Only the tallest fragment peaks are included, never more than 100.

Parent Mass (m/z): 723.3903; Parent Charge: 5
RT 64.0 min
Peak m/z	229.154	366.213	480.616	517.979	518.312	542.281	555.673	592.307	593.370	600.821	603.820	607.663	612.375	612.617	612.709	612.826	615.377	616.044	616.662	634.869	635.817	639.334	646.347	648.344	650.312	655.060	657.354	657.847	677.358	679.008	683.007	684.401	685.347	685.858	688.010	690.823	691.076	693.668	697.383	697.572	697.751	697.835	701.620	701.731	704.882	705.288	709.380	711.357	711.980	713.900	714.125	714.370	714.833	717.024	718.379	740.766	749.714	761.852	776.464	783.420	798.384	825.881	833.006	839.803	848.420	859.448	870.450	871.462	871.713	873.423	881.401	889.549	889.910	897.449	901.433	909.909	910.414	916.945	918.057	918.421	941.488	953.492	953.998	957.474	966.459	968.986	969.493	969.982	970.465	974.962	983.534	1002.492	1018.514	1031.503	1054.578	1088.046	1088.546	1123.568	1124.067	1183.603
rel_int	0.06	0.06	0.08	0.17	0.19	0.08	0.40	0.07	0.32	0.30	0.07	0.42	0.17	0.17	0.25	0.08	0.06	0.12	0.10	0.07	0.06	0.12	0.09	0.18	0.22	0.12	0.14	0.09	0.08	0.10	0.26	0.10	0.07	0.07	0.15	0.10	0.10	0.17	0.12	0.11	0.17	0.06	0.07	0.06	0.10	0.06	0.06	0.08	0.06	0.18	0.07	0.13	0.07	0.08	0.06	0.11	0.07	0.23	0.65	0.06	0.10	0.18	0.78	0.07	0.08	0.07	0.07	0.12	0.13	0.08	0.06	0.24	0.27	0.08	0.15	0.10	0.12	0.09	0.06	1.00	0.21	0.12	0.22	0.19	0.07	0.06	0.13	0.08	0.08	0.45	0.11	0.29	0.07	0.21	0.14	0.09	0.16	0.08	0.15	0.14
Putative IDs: {"TKIKEKQIANNVAIIIGQQEEM(+15.99)NAVREC(+57.02)QKL": "90%"}
Mods: oxidation on M22 and carbamidomethylation on C28
Formula: C153H266N46O50S2
Error: +0.7 ppm
Backbone bonds with an ion: 10 of 30
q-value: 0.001
Termini: one end was not made by the enzyme
Residues the ladder does not order: T1-N11, E21-L31
Peak identities: 918.421 = y15 2+, 833.006 = b15 2+, 776.464 = b14 2+, 974.962 = y16 2+, 555.673 = b15 3+, 593.370 = b16 3+, 889.910 = y14 2+, 612.709 = b17 3+ iso1, 889.549 = b16 2+, 761.852 = y12 2+, 650.312 = y16 3+, 1031.503 = y17 2+, 518.312 = b14 3+ iso1, 825.881 = y13 2+, 517.979 = b14 3+, 612.375 = b17 3+, 697.751 = b19 3+, 612.617 = y15 3+, 1088.546 = y18 2+ iso1, 1124.067 = y19 2+ iso1, 688.010 = y17 3+, 910.414 = y15-NH3 2+ iso1, 655.060 = b18 3+, 740.766 = b20 3+, 684.401 = b12 2+, 909.909 = y15-NH3 2+, 1088.046 = y18 2+, 1123.568 = y19 2+, 966.459 = y16-NH3 2+, 634.869 = b11 2+, 918.057 = b17 2+, 881.401 = y14-NH3 2+

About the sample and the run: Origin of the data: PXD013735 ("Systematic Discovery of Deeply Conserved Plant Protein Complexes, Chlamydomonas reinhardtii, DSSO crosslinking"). Origin (species): Chlamydomonas reinhardtii. The sample: run type: fraction series; strain: UTEX 90; material: whole-cell native extract; treatment: DSSO crosslinking (0.5 mM, 1 hour); extract: size exclusion chromatography fraction of native extract; fraction: SEC fraction 6. The proteins had been digested by chymotrypsin. Acquired on Orbitrap Fusion Lumos with CID.